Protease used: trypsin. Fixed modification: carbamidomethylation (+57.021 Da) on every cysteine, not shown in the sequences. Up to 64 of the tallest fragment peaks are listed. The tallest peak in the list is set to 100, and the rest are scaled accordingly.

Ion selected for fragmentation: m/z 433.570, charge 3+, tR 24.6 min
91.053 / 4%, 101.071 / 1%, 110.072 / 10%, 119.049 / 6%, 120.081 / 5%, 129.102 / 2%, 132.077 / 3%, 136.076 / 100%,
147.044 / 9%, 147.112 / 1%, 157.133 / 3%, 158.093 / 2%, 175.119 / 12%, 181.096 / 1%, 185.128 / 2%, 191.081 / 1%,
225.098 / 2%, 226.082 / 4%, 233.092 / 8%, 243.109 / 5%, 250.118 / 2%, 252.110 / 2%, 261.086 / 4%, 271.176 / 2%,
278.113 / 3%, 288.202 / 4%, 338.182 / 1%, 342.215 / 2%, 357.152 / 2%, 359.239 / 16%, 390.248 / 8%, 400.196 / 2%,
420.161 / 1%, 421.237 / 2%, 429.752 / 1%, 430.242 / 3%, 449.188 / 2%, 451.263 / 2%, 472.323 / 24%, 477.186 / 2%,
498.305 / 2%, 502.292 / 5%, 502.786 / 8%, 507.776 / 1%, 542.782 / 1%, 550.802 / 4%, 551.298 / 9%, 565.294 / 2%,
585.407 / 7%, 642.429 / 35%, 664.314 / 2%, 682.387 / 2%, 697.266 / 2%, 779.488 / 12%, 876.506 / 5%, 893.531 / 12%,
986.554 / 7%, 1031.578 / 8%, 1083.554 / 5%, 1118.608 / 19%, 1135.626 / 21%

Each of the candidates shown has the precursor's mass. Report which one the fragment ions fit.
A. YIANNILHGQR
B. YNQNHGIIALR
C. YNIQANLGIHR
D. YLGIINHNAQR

Best fit: B
Ion types: b and y; matched: 2 for A, 11 for B, 3 for C and 2 for D.

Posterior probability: 99%
Assignments:
m/z 101.07: immonium Q
m/z 110.07: immonium H
m/z 136.08: immonium Y
m/z 157.13: internal IA-28
m/z 158.09: y1-17
m/z 175.12: y1
m/z 185.13: internal IA
m/z 243.11: internal NQ
m/z 250.12: a2
m/z 252.11: internal NH
m/z 261.09: b2-17
m/z 271.18: y2-17
m/z 278.11: b2
m/z 288.20: y2
m/z 342.22: y3-17
m/z 357.15: internal NQN
m/z 359.24: y3
m/z 390.25: y7^2
m/z 472.32: y4
m/z 502.79: y9-17^2
m/z 585.41: y5
m/z 642.43: y6
m/z 697.27: b6-17
m/z 779.49: y7
m/z 876.51: y8-17
m/z 893.53: y8
m/z 1118.61: y10-17
m/z 1135.63: y10